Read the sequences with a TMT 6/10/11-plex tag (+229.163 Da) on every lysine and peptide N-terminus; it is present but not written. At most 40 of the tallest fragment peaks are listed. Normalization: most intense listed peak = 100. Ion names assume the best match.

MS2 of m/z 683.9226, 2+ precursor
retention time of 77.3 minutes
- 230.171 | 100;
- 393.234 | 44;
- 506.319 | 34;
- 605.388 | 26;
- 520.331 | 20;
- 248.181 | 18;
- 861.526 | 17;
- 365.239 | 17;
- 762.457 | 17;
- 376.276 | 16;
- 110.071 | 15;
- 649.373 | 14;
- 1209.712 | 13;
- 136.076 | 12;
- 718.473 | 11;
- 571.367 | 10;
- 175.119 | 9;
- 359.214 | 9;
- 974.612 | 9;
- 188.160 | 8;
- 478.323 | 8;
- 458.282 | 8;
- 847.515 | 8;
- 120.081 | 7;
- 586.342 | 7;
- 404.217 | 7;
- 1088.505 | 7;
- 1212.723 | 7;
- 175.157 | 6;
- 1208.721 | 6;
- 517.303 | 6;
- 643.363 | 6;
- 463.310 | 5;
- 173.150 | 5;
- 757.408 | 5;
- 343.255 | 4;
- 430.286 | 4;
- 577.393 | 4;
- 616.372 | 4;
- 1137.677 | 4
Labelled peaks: [(376.276, "y1"), (463.310, "y2"), (520.331, "y3"), (649.373, "y4"), (762.457, "y5"), (861.526, "y6"), (974.612, "y7"), (393.234, "b1"), (506.319, "b2"), (605.388, "b3"), (718.473, "b4"), (847.515, "b5"), (365.239, "a1"), (478.323, "a2"), (577.393, "a3"), (136.076, "imm. Y"), (230.171, "whole tag")]
Putative peptide: YIVLEGSK
Reliability: 0.99
Close rivals: none in contention
Modifications: only the fixed ones
Calculated mass: 1365.8273 Da
Bonds covered: 7 of 7
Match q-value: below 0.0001
Protein match: Citron Rho-interacting kinase (CIT, O14578)

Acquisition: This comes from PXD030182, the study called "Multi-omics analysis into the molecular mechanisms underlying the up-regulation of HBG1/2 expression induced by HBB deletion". Organism of origin: Homo sapiens. The sample was digested using trypsin. Acquisition: HCD on LTQ Orbitrap.